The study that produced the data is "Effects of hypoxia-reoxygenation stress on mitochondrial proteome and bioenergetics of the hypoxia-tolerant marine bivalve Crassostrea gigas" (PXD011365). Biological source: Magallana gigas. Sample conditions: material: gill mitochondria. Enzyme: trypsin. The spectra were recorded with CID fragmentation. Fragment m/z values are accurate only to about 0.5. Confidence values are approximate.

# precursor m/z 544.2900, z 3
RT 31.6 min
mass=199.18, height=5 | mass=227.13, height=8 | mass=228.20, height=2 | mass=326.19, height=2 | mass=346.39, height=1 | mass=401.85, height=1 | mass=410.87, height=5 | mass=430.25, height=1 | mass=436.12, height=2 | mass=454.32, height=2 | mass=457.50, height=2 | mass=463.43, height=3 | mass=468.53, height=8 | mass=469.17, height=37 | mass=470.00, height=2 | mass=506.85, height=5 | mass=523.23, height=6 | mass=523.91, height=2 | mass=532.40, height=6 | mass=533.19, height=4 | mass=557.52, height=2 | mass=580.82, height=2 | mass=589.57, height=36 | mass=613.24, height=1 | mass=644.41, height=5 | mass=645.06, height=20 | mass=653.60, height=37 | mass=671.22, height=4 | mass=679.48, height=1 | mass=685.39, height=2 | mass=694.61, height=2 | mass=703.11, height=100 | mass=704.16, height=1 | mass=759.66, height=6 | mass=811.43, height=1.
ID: LLVQNQDEM[Oxidation]LKAGR (confident)
Mods: oxidation on M9 | Molecular formula: C68H119N21O23S | Cleavages seen: 7 of 13 | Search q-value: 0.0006 | Order not shown by the fragments: E8-R14
Peak identities:
410.87,y7²⁺
468.53,y8²⁺
532.40,y9²⁺
589.57,y10²⁺
653.60,y11²⁺
703.11,y12²⁺
469.17,y12³⁺
759.66,y13²⁺
506.85,y13³⁺
227.13,b2
326.19,b3
811.43,b7
523.23,y9-H2O²⁺
644.41,y11-H2O²⁺
645.06,y11-NH3²⁺
199.18,a2